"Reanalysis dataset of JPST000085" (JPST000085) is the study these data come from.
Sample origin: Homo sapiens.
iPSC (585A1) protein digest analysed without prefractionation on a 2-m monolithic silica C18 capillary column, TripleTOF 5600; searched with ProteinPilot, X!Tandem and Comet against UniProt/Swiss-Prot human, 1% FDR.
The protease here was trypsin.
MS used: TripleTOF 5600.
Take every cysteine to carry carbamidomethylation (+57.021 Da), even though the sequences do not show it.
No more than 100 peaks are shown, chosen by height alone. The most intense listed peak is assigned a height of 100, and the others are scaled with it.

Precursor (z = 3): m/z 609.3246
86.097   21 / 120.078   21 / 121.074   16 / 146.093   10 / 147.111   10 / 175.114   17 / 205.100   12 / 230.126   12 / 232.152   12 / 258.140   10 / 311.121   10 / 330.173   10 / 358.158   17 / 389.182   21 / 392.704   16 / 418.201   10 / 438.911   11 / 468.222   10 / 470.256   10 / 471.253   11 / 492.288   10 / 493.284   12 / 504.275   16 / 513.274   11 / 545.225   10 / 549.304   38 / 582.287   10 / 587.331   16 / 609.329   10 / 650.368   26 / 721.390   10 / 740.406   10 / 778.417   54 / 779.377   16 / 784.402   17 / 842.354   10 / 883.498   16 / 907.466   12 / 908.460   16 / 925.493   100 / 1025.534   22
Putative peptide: SSVSGIVATVFGATGFLGR (very likely, 90%)
Mods: none | Mass error: -11.7 ppm | Share of listed intensity explained: 55% | Protein match: NADH dehydrogenase [ubiquinone] 1 alpha subcomplex subunit 9, mitochondrial (NDUFA9, Q16795) | Position in protein: 49-67 | Protein's organism: Homo sapiens | Precursor neutral mass: 1824.952 Da
What each peak is: y9 at 925.493; y8 at 778.417; y5 at 549.304; y6 at 650.368; immonium L/I at 86.097; immonium F at 120.078; b9-H2O at 784.402; b10-H2O at 883.498; y10-NH3 2+ at 504.275; y9-NH3 at 908.460; y9-H2O at 907.466; b6-H2O at 513.274; precursor 3+ at 609.329; b5 at 418.201; y4 at 492.288; y7 at 721.390